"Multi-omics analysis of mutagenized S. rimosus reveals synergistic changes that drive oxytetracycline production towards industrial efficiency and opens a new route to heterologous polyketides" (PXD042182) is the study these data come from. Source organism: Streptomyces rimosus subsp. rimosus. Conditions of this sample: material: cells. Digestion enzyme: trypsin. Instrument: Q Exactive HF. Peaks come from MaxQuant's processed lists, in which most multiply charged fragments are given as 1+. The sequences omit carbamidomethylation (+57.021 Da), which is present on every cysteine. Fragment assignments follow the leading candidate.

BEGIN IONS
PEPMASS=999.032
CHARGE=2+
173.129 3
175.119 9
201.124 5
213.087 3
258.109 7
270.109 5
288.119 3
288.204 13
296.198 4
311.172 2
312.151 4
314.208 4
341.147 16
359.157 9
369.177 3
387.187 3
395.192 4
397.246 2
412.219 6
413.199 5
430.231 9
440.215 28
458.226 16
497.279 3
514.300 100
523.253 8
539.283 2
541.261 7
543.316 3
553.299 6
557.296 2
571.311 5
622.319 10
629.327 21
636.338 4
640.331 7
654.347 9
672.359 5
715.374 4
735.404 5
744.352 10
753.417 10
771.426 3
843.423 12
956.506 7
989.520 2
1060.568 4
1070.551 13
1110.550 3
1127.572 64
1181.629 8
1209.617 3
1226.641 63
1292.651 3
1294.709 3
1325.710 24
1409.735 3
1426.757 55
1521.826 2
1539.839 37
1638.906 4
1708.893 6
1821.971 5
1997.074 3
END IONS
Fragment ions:
175.119,y1 +R
288.204,y2 +L
514.300,y4 +PE
629.327,y5 +D
744.352,y6 +D
843.423,y7 +V
956.506,y8 +L
1070.551,y9 +N
1127.572,y10 +G
1226.641,y11 +V
1325.710,y12 +V
1426.757,y13 +T
1539.839,y14 +I
1638.906,y15 +V
258.109,b3 +AGE
359.157,b4 +T
458.226,b5 +V
571.311,b6 +I
672.359,b7 +T
771.426,b8 +V
1110.550,y10-NH3
1209.617,y11-NH3
1409.735,y13-NH3
1521.826,y14-H2O
341.147,b4-H2O
440.215,b5-H2O
553.299,b6-H2O
654.347,b7-H2O
753.417,b8-H2O
430.231,a5
543.316,a6
173.129,internal TV-CO
201.124,internal TV
213.087,internal DP
270.109,internal GET-H2O
288.119,internal GET
296.198,internal TVI-H2O
314.208,internal TVI
387.187,internal GETV
First choice: AGETVITVVGNLVDDPELR (99%)
Modified residues: none
Explained intensity: 84%
Bonds covered: 15 of 18
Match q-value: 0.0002
Taxon: Streptomyces rimosus
Precursor neutral mass: 1996.049 Da
Order not shown by the fragments: A1-E3, P16-E17